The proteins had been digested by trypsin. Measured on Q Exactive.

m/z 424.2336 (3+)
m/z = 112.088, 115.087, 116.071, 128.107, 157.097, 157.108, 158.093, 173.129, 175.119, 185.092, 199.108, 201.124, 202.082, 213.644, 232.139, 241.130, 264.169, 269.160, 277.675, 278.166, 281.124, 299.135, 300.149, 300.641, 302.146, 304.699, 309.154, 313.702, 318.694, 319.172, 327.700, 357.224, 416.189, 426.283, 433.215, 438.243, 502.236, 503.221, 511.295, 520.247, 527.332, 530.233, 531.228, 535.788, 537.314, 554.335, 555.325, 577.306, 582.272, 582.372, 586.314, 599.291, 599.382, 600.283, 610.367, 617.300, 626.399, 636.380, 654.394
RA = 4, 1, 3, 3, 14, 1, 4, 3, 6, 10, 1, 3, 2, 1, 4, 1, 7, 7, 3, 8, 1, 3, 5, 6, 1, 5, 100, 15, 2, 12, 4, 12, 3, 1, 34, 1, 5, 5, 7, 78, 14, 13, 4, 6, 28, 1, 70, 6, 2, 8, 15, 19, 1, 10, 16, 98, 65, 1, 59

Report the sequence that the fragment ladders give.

The precursor m/z of 424.2336 at charge 3+ translates to a neutral mass of 1269.679 Da.

Beginning at water plus a proton (19.018), read the y ions from the C-terminus:
y1 175.119: +156.101 = R
y2 232.139: +57.020 = G
y3 319.172: +87.033 = S
y4 433.215: +114.043 = N
y5 520.247: +87.032 = S
y6 617.300: +97.053 = P
Subtract the last y ion from the whole peptide (MH+): 653.39 = a gap that this step does not resolve

b ladder from the N-terminus, baseline proton = 1.007:
b2 201.124: +200.117 = a gap (could be L/I + S, or T + V, in either order)
b3 357.224: +156.100 = R
b5 555.325: +198.101 = a gap (could be P + T, in either order)
b6 654.394: +99.069 = V

What the steps support is <gap 200.117>R<gap 198.101>VPSNSGR; they leave the rest open.

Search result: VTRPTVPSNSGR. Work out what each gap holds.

The gap of 200.117 is VT, calculated 200.116.
The gap of 198.101 is PT, calculated 198.100.
The whole peptide comes to 1269.679 Da, against 1269.679 measured.

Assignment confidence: near certain
Annotation:
y1: 175.119
y2: 232.139
y3: 319.172
y4: 433.215
y5: 520.247
y6: 617.300
y6 2+: 309.154
y10 2+: 535.788
y11 2+: 586.314
b2: 201.124
b3: 357.224
b5: 555.325
b5 2+: 278.166
b6: 654.394
b6 2+: 327.700
y1-H2O: 157.108
y1-NH3: 158.093
y3-NH3: 302.146
y4-NH3: 416.189
y5-H2O: 502.236
y5-NH3: 503.221
y6-H2O: 599.291
y6-H2O 2+: 300.149
y6-NH3 2+: 300.641
y11-H2O 2+: 577.306
b5-H2O: 537.314
b5-H2O 2+: 269.160
b6-H2O: 636.380
b6-H2O 2+: 318.694
a2: 173.129
a5: 527.332
a6: 626.399
internal-PS-CO: 157.097
internal-PS: 185.092
internal-PT: 199.108
internal-SN: 202.082
internal-PSN-H2O: 281.124
internal-PSN: 299.135
R-NH3 immonium: 112.088